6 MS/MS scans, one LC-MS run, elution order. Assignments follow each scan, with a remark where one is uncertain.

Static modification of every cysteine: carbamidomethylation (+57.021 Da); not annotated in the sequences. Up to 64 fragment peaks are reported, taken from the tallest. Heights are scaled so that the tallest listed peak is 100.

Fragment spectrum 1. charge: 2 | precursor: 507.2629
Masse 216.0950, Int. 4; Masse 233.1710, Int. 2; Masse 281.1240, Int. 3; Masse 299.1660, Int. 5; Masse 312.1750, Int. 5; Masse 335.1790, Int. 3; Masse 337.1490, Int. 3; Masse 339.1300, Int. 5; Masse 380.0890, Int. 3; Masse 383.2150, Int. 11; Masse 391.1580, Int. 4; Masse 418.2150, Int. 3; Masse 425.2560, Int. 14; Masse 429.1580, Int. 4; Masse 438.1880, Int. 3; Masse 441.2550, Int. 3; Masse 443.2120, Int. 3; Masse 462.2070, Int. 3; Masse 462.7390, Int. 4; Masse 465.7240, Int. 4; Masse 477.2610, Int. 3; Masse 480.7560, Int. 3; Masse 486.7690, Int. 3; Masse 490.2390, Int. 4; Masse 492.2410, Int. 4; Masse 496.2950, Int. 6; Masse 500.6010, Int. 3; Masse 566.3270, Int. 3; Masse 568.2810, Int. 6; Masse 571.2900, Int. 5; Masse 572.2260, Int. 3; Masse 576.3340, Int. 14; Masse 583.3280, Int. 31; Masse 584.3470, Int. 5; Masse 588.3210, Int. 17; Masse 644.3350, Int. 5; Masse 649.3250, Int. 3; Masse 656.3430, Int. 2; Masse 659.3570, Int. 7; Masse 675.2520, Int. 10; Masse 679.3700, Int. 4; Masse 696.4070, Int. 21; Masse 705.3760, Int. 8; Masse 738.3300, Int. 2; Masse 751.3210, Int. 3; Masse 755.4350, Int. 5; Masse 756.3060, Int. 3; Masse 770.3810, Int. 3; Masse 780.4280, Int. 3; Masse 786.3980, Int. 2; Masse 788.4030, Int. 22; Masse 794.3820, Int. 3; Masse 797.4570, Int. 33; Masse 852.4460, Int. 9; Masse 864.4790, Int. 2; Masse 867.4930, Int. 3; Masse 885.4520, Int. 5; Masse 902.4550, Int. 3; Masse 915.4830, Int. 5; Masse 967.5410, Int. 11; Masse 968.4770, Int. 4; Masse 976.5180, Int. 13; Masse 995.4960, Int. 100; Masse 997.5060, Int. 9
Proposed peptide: QPEAYLHR
Estimated probability: 0.98
Modified residues: none
Formula: C45H68N14O13
Calculated monoisotopic mass: 1012.5090 Da
Order not fixed by the main ion series: H7-R8
Peak annotations: {"y2": 312.1750, "y3": 425.2560, "y4": 588.3210, "y5": 659.3570, "y6": 788.4030, "y7": 885.4520, "y4-NH3": 571.2900, "y6-H2O": 770.3810, "b3-H2O": 337.1490, "b5-NH3": 572.2260}
Likely interfering peptide: NTTISIAHR [z=2] - b2 216.0950, y3 383.2150, y4 496.2950, y5 583.3280, y6 696.4070, y7 797.4570

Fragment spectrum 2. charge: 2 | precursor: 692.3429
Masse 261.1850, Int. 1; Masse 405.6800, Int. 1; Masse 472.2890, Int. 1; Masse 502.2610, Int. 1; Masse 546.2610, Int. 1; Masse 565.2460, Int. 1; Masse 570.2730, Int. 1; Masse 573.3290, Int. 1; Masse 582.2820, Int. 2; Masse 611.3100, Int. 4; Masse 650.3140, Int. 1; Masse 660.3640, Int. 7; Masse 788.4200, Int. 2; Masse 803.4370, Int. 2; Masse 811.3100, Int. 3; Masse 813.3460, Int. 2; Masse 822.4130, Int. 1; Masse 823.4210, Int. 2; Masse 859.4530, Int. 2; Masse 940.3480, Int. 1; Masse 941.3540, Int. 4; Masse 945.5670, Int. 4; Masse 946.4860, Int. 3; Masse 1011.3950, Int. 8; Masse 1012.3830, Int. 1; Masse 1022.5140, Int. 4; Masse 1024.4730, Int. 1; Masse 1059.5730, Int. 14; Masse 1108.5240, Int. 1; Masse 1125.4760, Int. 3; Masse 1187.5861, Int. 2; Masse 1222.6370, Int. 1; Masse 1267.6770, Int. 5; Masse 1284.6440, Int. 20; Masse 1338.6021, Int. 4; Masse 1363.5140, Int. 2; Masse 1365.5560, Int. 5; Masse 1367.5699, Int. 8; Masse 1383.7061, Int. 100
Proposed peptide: unknown

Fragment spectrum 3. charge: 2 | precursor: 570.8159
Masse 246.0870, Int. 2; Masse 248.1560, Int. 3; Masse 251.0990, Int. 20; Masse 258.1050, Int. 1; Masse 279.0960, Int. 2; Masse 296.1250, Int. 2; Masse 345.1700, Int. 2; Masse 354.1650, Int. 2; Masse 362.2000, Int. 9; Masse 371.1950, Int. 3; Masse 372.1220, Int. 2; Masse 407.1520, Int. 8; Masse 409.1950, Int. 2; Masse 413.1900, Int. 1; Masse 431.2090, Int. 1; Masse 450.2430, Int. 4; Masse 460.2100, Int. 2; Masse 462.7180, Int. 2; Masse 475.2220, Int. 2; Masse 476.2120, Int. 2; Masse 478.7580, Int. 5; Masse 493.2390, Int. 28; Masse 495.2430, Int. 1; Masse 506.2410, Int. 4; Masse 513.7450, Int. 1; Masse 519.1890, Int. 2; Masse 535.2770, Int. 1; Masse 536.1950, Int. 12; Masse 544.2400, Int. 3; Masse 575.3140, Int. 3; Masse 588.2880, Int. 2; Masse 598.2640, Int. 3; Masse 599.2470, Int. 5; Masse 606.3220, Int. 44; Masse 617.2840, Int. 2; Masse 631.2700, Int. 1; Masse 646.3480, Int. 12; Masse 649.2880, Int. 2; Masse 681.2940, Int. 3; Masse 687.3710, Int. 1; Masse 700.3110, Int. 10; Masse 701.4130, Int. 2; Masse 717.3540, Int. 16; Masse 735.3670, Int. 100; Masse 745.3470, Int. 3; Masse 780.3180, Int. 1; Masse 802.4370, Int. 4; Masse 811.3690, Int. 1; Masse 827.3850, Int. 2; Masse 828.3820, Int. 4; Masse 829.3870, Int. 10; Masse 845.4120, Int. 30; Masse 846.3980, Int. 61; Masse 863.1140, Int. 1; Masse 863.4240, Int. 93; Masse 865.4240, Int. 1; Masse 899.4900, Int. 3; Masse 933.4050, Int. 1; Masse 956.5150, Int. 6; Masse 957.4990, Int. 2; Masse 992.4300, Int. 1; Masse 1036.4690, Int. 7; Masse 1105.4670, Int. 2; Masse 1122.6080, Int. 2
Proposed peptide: AIGPGVAETGLR
Estimated probability: 0.70
Peak annotations: {"y5": 575.3140, "y6": 646.3480, "y8": 802.4370, "y9": 899.4900, "y9^2": 450.2430, "y10": 956.5150, "y10^2": 478.7580}
Likely interfering peptide: DYQELMNTK [z=2] - b2 279.0960, y3 362.2000, b3 407.1520, y4 493.2390, b4 536.1950, y5 606.3220, y6 735.3670, b6 780.3180, y7 863.4240

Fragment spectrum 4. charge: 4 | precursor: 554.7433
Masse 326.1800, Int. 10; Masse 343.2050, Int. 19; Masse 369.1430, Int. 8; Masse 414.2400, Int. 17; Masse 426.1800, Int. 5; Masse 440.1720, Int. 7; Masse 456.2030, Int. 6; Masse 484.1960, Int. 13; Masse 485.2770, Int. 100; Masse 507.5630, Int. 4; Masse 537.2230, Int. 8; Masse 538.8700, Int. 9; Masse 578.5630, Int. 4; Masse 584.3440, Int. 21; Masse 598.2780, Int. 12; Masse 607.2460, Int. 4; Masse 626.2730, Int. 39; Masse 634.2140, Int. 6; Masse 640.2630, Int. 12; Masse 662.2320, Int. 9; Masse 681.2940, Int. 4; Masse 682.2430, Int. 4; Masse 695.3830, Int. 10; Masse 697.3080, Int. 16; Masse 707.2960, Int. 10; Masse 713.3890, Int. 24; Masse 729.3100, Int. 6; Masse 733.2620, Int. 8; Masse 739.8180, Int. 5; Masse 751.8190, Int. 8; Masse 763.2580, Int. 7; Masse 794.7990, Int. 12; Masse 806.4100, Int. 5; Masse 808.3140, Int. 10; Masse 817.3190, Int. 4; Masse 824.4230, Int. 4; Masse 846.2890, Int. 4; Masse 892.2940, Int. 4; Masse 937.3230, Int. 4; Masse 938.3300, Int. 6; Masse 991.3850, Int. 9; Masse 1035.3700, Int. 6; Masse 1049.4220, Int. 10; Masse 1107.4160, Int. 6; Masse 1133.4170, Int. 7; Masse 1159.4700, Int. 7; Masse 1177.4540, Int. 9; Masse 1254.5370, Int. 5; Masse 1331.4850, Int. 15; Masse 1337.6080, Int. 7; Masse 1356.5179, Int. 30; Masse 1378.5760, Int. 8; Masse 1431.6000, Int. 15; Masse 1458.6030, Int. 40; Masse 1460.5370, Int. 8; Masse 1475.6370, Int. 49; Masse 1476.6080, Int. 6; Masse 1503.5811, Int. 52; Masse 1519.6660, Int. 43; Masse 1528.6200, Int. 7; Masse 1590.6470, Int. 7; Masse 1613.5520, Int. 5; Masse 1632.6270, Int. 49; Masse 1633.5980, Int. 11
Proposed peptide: no reliable match

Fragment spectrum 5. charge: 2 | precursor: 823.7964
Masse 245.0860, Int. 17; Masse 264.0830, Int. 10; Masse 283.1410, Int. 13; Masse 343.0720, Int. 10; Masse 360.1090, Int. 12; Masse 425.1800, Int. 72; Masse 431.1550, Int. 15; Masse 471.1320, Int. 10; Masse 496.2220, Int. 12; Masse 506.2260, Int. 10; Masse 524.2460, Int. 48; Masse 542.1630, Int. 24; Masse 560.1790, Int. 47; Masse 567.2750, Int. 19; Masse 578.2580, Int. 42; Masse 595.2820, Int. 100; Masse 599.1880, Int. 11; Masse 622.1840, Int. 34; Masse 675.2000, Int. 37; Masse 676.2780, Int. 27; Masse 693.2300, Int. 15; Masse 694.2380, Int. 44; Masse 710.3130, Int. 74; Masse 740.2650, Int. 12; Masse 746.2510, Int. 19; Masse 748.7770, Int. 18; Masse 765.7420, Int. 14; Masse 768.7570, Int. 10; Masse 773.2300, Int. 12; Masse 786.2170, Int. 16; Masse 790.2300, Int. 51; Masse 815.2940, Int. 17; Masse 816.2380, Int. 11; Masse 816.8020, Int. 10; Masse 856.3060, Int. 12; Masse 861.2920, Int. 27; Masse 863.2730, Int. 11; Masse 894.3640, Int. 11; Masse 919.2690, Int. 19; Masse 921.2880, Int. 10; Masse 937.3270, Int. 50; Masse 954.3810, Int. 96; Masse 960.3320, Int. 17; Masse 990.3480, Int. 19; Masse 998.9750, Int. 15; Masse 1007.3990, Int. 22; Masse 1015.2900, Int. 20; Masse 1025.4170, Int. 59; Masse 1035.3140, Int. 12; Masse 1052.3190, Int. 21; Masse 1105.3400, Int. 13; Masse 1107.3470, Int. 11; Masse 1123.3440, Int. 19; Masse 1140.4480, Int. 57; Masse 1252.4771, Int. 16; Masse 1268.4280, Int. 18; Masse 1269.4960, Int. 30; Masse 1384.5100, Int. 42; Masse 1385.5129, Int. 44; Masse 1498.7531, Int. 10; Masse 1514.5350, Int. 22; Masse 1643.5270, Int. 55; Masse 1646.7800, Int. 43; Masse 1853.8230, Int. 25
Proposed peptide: FYNVADDEADEDED
Estimated probability: 0.99
Modified residues: none
Formula: C68H91N15O33
Calculated monoisotopic mass: 1645.5904 Da
Order not fixed by the main ion series: F1-N3, D7-E8, E13-D14
Peak annotations: {"y5": 622.1840, "y6": 693.2300, "y9": 1052.3190, "y10": 1123.3440, "b3": 425.1800, "b4": 524.2460, "b5": 595.2820, "b6": 710.3130, "b8": 954.3810, "b9": 1025.4170, "b10": 1140.4480, "b11": 1269.4960, "b12": 1384.5100, "y3-H2O": 360.1090, "y6-H2O": 675.2000, "y8-H2O": 919.2690, "y10-H2O": 1105.3400, "b5-NH3": 578.2580, "b9-H2O": 1007.3990, "b11-NH3": 1252.4771, "a2": 283.1410, "precursor-NH3^2": 815.2940, "b12 13C": 1385.5129}

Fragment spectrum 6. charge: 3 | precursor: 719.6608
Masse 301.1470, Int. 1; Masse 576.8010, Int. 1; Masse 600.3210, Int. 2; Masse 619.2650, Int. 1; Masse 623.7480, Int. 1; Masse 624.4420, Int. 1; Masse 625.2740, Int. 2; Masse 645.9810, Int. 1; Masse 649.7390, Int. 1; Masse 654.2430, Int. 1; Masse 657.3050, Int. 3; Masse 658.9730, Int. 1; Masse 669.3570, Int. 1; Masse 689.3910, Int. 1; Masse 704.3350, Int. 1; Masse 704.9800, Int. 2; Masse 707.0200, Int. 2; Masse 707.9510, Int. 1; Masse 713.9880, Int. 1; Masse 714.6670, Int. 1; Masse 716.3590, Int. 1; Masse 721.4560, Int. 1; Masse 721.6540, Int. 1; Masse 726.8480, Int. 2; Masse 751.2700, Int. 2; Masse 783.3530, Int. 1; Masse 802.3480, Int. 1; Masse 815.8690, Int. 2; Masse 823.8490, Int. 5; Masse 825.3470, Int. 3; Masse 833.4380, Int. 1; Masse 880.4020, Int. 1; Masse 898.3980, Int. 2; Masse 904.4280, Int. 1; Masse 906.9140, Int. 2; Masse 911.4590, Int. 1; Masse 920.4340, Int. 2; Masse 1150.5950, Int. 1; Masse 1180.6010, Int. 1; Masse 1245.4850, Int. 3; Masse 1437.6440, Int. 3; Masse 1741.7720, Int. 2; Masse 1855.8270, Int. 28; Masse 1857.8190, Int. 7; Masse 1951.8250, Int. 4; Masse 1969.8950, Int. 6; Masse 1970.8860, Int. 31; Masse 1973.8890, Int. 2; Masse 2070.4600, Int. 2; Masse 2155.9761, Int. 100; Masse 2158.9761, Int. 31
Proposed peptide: no reliable match

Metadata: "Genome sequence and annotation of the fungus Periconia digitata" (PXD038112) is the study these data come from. Sample organism: Periconia digitata. Mycelium ground in liquid nitrogen, sequential Tris/NaCl/urea/guanidine extraction, reduction, alkylation, trypsin digestion, C18 cleanup; nanoUHPLC timsTOF Pro PASEF DDA, Aurora C18 column, 57 min gradient. The sample: strain: Y3 (CNCM I-4278); material: mycelium. Proteolytic enzyme: trypsin. The spectra were recorded on timsTOF Pro.